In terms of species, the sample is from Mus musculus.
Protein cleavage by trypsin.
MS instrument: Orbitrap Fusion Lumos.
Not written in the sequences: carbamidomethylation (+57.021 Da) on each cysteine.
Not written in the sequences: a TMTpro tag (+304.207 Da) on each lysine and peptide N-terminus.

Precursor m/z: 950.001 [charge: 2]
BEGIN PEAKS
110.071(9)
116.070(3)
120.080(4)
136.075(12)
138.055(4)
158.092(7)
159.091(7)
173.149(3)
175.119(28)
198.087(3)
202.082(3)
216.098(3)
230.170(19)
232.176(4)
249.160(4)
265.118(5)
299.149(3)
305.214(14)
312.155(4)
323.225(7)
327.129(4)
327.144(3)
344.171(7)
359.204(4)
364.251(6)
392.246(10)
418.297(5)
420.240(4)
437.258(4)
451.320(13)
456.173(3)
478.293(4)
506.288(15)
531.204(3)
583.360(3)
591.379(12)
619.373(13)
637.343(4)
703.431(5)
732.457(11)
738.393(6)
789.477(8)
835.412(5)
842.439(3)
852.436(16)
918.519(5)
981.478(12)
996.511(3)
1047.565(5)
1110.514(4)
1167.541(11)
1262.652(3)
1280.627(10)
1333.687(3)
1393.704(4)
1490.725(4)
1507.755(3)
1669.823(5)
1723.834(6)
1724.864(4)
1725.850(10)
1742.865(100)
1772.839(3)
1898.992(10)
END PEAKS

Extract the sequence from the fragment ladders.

Taking the precursor at m/z 950.001 with its charge of 2+, we get a neutral mass of 1897.987 Da.

y series | from C-terminus | start H2O + H+ (19.018):
y1 175.119: +156.101 = R
y? 637.343: +462.224 = a gap (residues unknown)
y? 738.393: +101.050 = T
y? 852.436: +114.043 = N
y? 981.478: +129.042 = E
y? 1110.514: +129.036 = E
y? 1167.541: +57.027 = G
y? 1280.627: +113.086 = L/I
y? 1393.704: +113.077 = L/I
y? 1507.755: +114.051 = N
How far from the last y ion to MH+? 391.24 = S with the terminal +304.21

b-ion series, N-terminus onward, starting at 1.007 (a proton):
b1 392.246: +391.239 = S with the terminal +304.21
b2 506.288: +114.042 = N
b3 619.373: +113.085 = L/I
b4 732.457: +113.084 = L/I
b5 789.477: +57.020 = G
b6 918.519: +129.042 = E
b7 1047.565: +129.046 = E
b9 1262.652: +215.087 = a gap that fits N + T, or Q + S (order open)
b? 1724.864: +462.212 = a gap (residues unknown)
Beyond the last b ion, up to the whole peptide (MH+, less water): 156.12 = R

That gives SNLLGEENT[462.212]R; these steps do not settle the rest. Leu and Ile weigh the same, so both are written L.

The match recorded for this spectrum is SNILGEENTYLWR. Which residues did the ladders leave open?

462.212 Da is YLW, whose residues add up to 462.227.
Calculated mass 1897.986 Da; observed 1897.987 Da.

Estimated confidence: 0.99
Peak annotations: 136.075 -> imm(Y) | 158.092 -> y1-NH3 | 159.091 -> imm(W) | 175.119 -> y1 | 198.087 -> int. NT-H2O | 216.098 -> int. NT | 265.118 -> int. TY | 305.214 -> tag ion | 344.171 -> y2-NH3 | 364.251 -> a1 | 392.246 -> b1 | 478.293 -> a2 | 506.288 -> b2 | 591.379 -> a3 | 619.373 -> b3 | 637.343 -> y4 | 732.457 -> b4 | 738.393 -> y5 | 789.477 -> b5 | 835.412 -> y6-NH3 | 852.436 -> y6 | 918.519 -> b6 | 981.478 -> y7 | 1047.565 -> b7 | 1110.514 -> y8 | 1167.541 -> y9 | 1262.652 -> b9 | 1280.627 -> y10 | 1393.704 -> y11 | 1490.725 -> y12-NH3 | 1507.755 -> y12 | 1724.864 -> b12 | 1898.992 -> precursor